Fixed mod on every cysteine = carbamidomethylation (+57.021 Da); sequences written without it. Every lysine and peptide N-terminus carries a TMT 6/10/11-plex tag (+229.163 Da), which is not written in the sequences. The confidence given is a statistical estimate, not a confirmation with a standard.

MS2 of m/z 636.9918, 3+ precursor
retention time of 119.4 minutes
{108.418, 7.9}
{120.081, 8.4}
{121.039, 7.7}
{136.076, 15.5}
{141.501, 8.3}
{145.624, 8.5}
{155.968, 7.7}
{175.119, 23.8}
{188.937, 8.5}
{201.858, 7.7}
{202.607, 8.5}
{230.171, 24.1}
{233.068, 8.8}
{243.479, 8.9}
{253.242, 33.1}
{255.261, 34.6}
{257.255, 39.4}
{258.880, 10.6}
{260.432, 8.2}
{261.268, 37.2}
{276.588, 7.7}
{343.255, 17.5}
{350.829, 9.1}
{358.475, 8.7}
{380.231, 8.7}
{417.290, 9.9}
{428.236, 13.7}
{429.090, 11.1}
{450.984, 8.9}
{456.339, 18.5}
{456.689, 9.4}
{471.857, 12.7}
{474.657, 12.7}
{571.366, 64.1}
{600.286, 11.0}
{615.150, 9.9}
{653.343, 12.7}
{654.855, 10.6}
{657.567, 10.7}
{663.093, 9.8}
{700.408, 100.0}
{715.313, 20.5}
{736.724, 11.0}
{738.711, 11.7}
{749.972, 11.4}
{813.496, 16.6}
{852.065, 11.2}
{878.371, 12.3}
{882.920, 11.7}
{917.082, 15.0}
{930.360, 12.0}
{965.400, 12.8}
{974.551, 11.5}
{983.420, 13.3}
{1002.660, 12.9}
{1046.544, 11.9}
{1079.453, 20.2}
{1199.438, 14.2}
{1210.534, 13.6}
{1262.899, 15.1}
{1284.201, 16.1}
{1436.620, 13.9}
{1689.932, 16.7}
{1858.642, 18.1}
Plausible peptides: {"LIDELNSYDGDNRR": "good"}
Mods: only the fixed ones
Elemental formula: C77[13C]4H130N23[15N]O29
Theoretical neutral mass: 1907.9540 Da
Precursor mass error: -0.2 ppm
Cleavages seen: 6 of 13
Protein match: CD109 antigen (MGAL_10B009140, A0A8B6GYA0)
Residues: 625-638
Organism: Mytilus galloprovincialis
Measured neutral mass: 1907.954 Da
Fragment annotation: 136.076 -> imm(Y) | 175.119 -> y_1 | 230.171 -> tag ion | 343.255 -> b_1 | 428.236 -> y_3-NH3 | 456.339 -> b_2 | 571.366 -> b_3 | 600.286 -> y_5-NH3 | 700.408 -> b_4 | 715.313 -> y_6-NH3 | 813.496 -> b_5 | 878.371 -> y_7-NH3 | 965.400 -> y_8-NH3 | 1079.453 -> y_9-NH3

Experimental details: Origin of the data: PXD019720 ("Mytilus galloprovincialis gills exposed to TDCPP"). The sample comes from Mytilus galloprovincialis. Experimental condition: run type: fraction series; material: gills; mixed conditions: control, solvent control (acetone) and TDCPP 10 µg/L at 7 and 28 days; extract: high pH reversed-phase peptide fraction; fraction: fraction 2. The protease here was trypsin. Instrument of acquisition: LTQ Orbitrap Elite.